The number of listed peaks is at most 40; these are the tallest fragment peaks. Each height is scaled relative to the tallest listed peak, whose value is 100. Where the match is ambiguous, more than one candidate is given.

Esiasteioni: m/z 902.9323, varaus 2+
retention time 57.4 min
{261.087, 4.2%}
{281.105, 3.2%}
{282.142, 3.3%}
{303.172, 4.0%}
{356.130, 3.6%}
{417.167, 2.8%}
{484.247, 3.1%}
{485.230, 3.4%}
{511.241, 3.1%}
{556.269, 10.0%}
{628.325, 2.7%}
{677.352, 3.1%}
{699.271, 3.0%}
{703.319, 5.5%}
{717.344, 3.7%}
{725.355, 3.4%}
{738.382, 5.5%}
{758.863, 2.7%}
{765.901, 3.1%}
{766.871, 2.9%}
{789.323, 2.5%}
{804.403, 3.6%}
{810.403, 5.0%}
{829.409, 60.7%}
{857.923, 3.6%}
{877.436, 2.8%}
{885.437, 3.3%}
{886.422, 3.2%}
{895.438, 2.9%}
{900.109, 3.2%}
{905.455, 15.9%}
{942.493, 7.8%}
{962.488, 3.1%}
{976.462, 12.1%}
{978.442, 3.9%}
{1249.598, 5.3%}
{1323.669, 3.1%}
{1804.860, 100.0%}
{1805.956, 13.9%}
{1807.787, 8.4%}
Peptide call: GEGLQAFC(cam)IPGSVADQR
Match probability: 0.80
Competing matches: other, probability 0.20
Precursor neutral mass: 1803.850 Da
Peaks accounted for: 303.172 is y2 +QR | 829.409 is y8 | 942.493 is y9 +I | 1249.598 is y11 +FC(cam) | 485.230 is b5 | 556.269 is b6 +A | 976.462 is b9 +FC(cam)I | 1804.860 is precursor

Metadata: The proteins had been digested by trypsin.